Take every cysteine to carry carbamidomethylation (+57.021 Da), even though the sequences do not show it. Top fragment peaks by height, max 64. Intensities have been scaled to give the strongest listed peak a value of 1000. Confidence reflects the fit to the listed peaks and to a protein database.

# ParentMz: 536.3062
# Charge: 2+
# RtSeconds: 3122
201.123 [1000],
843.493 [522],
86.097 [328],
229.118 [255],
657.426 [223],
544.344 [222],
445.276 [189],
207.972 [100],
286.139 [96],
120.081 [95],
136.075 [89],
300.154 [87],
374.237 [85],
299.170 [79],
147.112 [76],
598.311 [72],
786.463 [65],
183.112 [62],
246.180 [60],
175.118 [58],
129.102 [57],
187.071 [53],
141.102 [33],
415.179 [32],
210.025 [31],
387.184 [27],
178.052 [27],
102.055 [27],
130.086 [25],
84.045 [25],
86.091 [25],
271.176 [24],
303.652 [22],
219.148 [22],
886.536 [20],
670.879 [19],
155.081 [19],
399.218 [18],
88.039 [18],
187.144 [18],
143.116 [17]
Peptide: DLGEIVAGAVK, 0.99
Modified residues: none | Explained intensity: 82% | Backbone bonds with an ion: 8 of 10 | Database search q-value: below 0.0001 | Protein: Dihydroxy-acid dehydratase (ilvD, A0A9R0U763) | Residues: 55-65 | Protein's organism: Amycolatopsis mediterranei | Observed mass: 1070.598 Da
Fragment assignments: 147.11 = y1, 246.18 = y2, 374.24 = y4, 445.28 = y5, 544.34 = y6, 657.43 = y7, 786.46 = y8, 843.49 = y9, 229.12 = b2, 286.14 = b3, 415.18 = b4, 129.10 = y1-H2O, 130.09 = y1-NH3, 88.04 = a1, 201.12 = a2, 387.18 = a4, 187.07 = internal GE, 299.17 = internal VAGA, 300.15 = internal LGE, 84.05 = Imm-E-H2O, 86.10 = Imm-L/I, 102.06 = Imm-E

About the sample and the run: Material from Amycolatopsis mediterranei S699 was analysed. The proteins had been digested by trypsin. Measurements were performed with Q Exactive as the instrument.